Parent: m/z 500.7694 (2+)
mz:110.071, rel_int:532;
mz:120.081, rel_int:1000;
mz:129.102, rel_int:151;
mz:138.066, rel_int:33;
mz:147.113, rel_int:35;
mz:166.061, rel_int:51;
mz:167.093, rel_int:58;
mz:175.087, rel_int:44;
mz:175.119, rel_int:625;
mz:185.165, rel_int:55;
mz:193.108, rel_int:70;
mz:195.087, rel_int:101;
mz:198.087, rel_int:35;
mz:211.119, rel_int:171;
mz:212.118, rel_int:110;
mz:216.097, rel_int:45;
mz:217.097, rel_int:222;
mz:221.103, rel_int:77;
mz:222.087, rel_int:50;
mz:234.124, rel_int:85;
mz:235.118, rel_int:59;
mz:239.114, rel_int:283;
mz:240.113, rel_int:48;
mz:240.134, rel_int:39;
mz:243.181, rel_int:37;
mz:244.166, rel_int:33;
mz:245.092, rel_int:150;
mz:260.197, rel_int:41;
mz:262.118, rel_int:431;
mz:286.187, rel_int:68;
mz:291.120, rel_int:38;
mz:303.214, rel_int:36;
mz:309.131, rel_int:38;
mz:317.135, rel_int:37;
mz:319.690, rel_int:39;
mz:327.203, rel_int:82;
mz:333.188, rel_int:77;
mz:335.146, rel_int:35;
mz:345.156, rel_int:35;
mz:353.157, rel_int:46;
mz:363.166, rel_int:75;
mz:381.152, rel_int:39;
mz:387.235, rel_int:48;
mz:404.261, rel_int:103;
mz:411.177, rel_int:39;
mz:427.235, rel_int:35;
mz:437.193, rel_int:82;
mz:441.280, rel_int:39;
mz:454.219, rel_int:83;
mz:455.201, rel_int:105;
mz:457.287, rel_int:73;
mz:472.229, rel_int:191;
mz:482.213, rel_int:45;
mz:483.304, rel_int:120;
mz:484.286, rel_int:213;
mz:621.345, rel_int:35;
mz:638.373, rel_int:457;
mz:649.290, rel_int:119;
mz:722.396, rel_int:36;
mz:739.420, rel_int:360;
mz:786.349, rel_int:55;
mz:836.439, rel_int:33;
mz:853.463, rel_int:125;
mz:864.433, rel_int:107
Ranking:
#1 FNTHPTKR [0.99]
Explained intensity: 71%
Bonds covered: 6 of 7
Protein's organism: Homo sapiens
Neutral mass: 999.524 Da
Residues the ladder does not order: H4-P5
Fragment annotation: Imm-H (110.07), Imm-F (120.08), y1 (175.12), NT-H2O internal (198.09), TH-CO internal (211.12), NT internal (216.10), TH-H2O internal (221.10), a2 (234.12), HP internal (235.12), TH internal (239.11), b2-NH3 (245.09), b2 (262.12), y2-NH3 (286.19), y2 (303.21), y5++ (319.69), PTK internal (327.20), NTH-H2O internal (335.15), b3-H2O (345.16), NTH internal (353.16), b3 (363.17), y3-NH3 (387.24), y3 (404.26), y7++ (427.24), b4-H2O (482.21), y4-H2O (483.30), y4-NH3 (484.29), y5-NH3 (621.35), y5 (638.37), y6-NH3 (722.40), y6 (739.42), y7-NH3 (836.44), y7 (853.46)

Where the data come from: In terms of species, the sample is from Homo sapiens. Dissociation method: HCD.